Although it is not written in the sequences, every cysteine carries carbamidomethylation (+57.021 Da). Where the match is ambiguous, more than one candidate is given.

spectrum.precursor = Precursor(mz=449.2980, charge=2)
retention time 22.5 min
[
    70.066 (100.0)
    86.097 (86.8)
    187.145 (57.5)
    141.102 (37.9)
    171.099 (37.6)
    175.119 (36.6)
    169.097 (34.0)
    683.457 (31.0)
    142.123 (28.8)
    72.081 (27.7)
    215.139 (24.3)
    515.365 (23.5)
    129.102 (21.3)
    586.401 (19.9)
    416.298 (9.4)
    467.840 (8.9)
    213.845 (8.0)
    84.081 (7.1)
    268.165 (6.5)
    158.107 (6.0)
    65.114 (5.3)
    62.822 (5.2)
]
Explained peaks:
mz,ion
175.12,y1 +R
416.30,y3 +LK
515.37,y4 +V
586.40,y5 +A
683.46,y6 +P
215.14,b2 +IT
187.15,a2
141.10,PA-CO internal
169.10,PA internal
268.17,PAV internal
70.07,imm(P)
72.08,imm(V)
84.08,imm(K-NH3)
86.10,imm(L/I)
Candidates:
  ITPAVLKR: confident, 99%
Modified residues: none | Chemical formula: C41H76N12O10 | Theoretical neutral mass: 896.5807 Da | Precursor mass error: +0.8 ppm | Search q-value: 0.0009 | Neutral mass: 896.581 Da | Residues whose order the peaks leave open: I1-T2, L6-K7

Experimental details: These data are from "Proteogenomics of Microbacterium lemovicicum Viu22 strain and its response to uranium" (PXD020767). The sample derives from Microbacterium sp. LEw-1055. Recorded for this sample: strain: Viu22. The sample was digested using trypsin. For these measurements the instrument was Q Exactive HF.